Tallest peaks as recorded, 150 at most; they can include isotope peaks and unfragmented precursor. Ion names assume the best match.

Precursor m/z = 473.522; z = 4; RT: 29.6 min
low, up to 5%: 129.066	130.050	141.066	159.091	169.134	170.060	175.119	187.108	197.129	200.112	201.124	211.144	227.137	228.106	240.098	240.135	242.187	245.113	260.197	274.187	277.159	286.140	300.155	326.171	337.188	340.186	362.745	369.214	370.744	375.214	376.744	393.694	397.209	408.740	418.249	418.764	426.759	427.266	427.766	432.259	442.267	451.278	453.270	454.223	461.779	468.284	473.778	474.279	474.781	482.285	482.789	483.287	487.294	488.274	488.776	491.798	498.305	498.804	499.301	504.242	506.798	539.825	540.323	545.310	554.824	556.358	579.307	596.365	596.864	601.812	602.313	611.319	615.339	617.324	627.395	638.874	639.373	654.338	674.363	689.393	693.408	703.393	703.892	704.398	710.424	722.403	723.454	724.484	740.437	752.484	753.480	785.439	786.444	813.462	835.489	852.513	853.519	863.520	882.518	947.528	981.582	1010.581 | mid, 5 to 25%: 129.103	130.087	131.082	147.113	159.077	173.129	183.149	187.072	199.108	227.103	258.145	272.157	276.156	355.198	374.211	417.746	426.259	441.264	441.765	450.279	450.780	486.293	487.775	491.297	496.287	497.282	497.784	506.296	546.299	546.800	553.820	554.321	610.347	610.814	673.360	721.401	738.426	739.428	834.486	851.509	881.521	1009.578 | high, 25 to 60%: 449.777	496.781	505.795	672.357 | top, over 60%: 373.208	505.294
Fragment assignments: 373.21 = y3; 505.29 = b9++; 505.80 = b9++ M+1; 672.36 = y6; 496.78 = b9-NH3++; 227.10 = int. PE; 374.21 = y3 M+1; 673.36 = y6 M+1; 486.29 = y4; 497.28 = b9-NH3++ M+1; 441.26 = b8++; 506.30 = b9++ M+2; 159.08 = b2; 147.11 = y1; 199.11 = int. PE-CO; 131.08 = a2; 276.16 = y2; 553.82 = b10++; 496.29 = b9-H2O++; 258.15 = y2-H2O; 129.10 = y1-H2O; 183.15 = int. PL-CO; 1009.58 = b9; 554.32 = b10++ M+1; 130.09 = y1-NH3; 441.77 = b8++ M+1; 497.78 = b9-NH3++ M+2; 881.52 = b8; 187.07 = int. GE; 355.20 = y3-H2O; 187.11 = y3++; 674.36 = y6 M+2; 487.29 = y4 M+1; 197.13 = int. PV; 506.80 = b9++ M+3; 169.13 = int. PV-CO; 1010.58 = b9 M+1; 882.52 = b8 M+1; 211.14 = int. PL; 397.21 = int. PLGE; 703.39 = b13++; 556.36 = b5; 639.37 = b12++ M+1; 638.87 = b12++; 300.16 = int. LGE; 228.11 = int. PE M+1; 554.82 = b10++ M+2; 375.21 = y3 M+2; 442.27 = b8++ M+2; 752.48 = b7; 376.74 = b7++; 703.89 = b13++ M+1; 785.44 = y7; 545.31 = b10-NH3++; 432.26 = b8-H2O++; 326.17 = int. PVE; 704.40 = b13++ M+2; 615.34 = y5; 468.28 = y4-H2O; 200.11 = int. PE-CO M+1; 724.48 = a7; 277.16 = y2 M+1; 340.19 = int. EIP; 141.07 = b2-H2O; 981.58 = a9; 242.19 = int. LK; 786.44 = y7 M+1
Assignment: SALKRPVEQPLGEIPEK
Reliability: 99%
Chemical formula: C84H143N23O26
Theoretical neutral mass: 1890.0575 Da
Share of listed intensity explained: 68%
Bond coverage: 12 of 16
Organism: Homo sapiens
Precursor neutral mass: 1890.059 Da
Residues whose order the peaks leave open: S1-A2, L3-R5, P6-V7

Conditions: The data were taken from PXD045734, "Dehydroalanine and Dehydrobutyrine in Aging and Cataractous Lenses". The sample is from Homo sapiens. Experimental condition: material: lens fiber cells; extract: urea-insoluble fraction. Protease used: trypsin. The spectra come from Q Exactive, and fragmentation was by HCD.